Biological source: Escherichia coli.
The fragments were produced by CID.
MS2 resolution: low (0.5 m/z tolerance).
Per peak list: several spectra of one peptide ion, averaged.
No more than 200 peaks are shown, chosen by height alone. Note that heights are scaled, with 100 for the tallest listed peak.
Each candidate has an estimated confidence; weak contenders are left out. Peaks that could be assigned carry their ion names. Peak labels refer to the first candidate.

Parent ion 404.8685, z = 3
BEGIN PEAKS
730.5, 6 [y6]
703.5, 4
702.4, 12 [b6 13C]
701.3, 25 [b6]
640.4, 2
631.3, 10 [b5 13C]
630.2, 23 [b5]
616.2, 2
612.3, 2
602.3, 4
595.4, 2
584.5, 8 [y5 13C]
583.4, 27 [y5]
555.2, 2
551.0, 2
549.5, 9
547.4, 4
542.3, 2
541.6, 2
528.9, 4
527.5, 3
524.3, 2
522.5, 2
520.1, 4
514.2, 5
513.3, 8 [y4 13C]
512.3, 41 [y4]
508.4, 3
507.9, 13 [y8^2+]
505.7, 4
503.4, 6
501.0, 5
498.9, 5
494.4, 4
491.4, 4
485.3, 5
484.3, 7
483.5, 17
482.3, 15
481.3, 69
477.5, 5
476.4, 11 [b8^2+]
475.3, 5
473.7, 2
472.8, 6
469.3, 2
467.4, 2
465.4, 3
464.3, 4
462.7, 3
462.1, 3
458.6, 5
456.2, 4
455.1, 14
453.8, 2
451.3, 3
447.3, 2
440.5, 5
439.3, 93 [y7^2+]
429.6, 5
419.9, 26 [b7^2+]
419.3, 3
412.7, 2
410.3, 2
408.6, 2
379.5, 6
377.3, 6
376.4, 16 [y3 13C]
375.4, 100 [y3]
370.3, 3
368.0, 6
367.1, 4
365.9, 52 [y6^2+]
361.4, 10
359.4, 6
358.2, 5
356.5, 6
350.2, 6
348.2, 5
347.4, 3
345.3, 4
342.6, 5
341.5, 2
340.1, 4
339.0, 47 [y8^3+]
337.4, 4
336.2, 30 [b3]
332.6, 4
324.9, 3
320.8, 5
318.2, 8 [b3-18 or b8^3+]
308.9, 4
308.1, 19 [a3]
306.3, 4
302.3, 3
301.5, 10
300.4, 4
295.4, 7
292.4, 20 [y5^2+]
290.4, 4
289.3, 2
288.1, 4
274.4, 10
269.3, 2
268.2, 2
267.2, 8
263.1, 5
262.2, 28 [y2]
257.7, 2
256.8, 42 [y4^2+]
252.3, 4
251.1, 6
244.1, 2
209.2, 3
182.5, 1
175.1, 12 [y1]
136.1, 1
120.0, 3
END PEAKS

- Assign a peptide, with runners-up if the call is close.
  Q(-17.03)SHFFAHLSR - almost certain, 99%

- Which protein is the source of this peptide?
  5'-deoxynucleotidase YfbR (yfbR, P76491), residues 3 to 12.

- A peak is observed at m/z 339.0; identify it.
  At m/z 339.0 the ion is y8^3+, which denotes the last 8 residues (HFFAHLSR), charge 3+.

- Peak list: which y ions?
  y1, y2, y3, y4, y5, y6, y7 and y8.

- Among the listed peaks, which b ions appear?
  b3, b5, b6, b7 and b8.